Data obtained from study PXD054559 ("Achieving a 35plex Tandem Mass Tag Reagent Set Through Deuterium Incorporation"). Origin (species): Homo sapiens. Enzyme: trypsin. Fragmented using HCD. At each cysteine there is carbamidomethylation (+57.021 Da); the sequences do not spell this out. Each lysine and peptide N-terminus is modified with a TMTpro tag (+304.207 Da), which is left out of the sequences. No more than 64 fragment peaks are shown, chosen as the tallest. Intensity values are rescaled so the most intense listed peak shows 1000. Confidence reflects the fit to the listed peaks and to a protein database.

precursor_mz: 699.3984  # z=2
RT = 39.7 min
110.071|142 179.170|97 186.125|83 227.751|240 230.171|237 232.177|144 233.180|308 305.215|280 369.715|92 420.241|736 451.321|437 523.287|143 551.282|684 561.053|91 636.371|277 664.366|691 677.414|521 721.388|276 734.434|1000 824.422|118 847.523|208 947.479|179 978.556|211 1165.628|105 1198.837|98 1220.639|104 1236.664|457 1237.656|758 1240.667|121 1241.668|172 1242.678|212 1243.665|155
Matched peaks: y1+ 451.321, y3+ 677.414, y4+ 734.434, y5+ 847.523, y6+ 978.556, b1+ 420.241, b2+ 551.282, b3+ 664.366, b4+ 721.388, b6+ 947.479, a2+ 523.287, a3+ 636.371, tag ion 305.215
Leading candidate: DMIGPEK
Assignment confidence: 99%
PTMs: only the fixed ones; Elemental formula: C49[13C]14H106N10[15N]4O18S; Precursor mass error: -4.2 ppm; Share of listed intensity explained: 60%; Bond coverage: 5 of 6; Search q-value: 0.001; From protein: Mitochondrial enolase superfamily member 1 (ENOSF1, Q7L5Y1); Taxon: Homo sapiens; Precursor neutral mass: 1396.782 Da; Stretches of unproven order: P5-E6